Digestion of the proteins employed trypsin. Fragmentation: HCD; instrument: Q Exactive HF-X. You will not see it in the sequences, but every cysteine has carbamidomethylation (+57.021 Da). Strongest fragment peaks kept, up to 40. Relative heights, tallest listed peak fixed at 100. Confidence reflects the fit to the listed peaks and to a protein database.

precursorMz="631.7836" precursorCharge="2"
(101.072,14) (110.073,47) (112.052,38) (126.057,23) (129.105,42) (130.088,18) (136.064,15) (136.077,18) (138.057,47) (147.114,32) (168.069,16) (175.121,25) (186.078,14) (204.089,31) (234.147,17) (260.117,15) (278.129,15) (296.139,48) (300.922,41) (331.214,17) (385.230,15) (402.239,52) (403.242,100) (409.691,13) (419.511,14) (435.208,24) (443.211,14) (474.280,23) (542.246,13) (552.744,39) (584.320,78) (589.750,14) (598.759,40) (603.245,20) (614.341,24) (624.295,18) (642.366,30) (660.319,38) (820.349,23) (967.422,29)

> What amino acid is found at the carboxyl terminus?
Lysine, symbol K.

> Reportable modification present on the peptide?
No, none to report.

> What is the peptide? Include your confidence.
GTHFCPQCQK, probability 99%

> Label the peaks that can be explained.
296.139 = b3 | 110.073 = immonium H | 129.105 = y1-H2O | 552.744 = y8++ | 660.319 = y5 | 147.114 = y1 | 967.422 = y7 | 435.208 = y3 | 820.349 = y6 | 603.245 = b5 | 130.088 = y1-NH3 | 278.129 = b3-H2O | 443.211 = b4 | 101.072 = immonium Q

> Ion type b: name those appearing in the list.
b3, b4 and b5.